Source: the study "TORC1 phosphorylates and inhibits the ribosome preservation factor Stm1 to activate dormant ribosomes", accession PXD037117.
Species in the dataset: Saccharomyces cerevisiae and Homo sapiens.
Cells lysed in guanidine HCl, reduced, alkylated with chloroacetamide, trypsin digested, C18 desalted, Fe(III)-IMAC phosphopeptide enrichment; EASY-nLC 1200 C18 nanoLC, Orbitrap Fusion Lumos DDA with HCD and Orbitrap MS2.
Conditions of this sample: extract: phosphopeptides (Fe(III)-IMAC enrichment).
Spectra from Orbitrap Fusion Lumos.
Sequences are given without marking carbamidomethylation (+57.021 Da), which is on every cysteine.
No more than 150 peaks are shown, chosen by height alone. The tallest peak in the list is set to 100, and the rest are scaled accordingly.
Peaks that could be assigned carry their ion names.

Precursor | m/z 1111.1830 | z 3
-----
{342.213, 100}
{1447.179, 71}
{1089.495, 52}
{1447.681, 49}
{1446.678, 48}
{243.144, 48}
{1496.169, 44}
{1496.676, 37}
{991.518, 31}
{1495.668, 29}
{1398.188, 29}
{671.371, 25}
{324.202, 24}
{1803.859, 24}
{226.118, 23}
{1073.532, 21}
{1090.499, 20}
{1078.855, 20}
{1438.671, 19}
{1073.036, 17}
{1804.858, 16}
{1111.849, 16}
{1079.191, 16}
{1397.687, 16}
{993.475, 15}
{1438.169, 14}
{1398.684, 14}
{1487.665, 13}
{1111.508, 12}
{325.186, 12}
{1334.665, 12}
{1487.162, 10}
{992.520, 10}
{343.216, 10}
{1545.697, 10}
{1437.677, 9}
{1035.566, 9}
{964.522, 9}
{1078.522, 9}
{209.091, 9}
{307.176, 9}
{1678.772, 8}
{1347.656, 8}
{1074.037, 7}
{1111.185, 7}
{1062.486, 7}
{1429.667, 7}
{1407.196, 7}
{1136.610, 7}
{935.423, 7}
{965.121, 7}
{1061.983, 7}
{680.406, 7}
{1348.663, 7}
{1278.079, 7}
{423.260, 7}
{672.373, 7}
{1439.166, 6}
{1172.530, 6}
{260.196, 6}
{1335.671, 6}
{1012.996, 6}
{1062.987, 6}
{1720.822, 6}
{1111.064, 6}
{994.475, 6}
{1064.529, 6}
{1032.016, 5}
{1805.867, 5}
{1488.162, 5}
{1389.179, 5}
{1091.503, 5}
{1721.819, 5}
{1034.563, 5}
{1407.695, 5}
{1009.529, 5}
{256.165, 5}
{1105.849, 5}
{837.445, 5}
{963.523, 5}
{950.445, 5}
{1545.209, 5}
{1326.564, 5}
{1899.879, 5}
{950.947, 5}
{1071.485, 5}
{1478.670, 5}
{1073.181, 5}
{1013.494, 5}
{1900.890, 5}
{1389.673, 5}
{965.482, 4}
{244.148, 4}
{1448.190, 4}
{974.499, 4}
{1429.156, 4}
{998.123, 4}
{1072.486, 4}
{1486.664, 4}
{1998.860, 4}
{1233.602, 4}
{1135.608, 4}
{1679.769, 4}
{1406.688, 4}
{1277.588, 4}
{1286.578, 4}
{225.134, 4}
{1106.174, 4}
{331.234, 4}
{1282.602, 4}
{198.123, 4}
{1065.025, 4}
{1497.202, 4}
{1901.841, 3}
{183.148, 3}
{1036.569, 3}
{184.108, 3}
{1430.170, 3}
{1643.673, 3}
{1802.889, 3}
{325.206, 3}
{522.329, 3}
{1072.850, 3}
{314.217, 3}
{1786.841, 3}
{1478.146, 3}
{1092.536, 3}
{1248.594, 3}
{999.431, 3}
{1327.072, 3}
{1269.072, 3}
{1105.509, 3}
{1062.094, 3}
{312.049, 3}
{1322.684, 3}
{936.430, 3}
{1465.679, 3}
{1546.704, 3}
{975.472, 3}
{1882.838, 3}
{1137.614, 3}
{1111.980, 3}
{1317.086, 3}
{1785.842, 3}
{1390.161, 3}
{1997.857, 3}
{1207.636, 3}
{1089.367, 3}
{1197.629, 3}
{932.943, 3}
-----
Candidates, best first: no confident match
Neutral mass: 3330.527 Da